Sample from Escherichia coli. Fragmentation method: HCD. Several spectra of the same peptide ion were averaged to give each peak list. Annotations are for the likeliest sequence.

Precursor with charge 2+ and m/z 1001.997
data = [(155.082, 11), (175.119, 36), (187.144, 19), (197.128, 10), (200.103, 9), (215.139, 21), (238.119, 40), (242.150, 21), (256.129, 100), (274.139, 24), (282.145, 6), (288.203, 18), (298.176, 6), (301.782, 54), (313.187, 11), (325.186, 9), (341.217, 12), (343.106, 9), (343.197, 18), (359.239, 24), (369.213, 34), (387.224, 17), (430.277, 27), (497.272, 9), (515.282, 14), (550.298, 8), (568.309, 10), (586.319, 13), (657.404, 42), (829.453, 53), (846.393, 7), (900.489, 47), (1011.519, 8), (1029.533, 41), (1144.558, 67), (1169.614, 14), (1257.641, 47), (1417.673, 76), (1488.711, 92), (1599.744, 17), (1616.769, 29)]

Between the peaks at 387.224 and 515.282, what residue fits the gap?
The separation is 128.058, consistent with glutamine (Q) at residue mass 128.059.

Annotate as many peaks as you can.
ion	m/z
b3-H2O	256.129
y14	1488.711
y13	1417.673
y11	1144.558
y8	829.453
y9	900.489
y12	1257.641
y6	657.404
y10	1029.533
y1	175.119
b4-H2O	369.213
y15	1616.769
y4	430.277
y3	359.239
b3	274.139
LQ internal	242.150
TL internal	215.139
TL-CO internal	187.144
TLQ internal	343.197
y2	288.203
y15-NH3	1599.744
b4	387.224
b5	515.282
b6	586.319
b2-H2O	155.082
LQA internal	313.187
TL-H2O internal	197.128
b6-H2O	568.309
b5-H2O	497.272
QA internal	200.103
TLQ-H2O internal	325.186
y10-H2O	1011.519

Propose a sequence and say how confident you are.
#1 ATTLQAC(cam)LDEAGDNLAALR (confidence 99%)

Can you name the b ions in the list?
b3, b4, b5 and b6.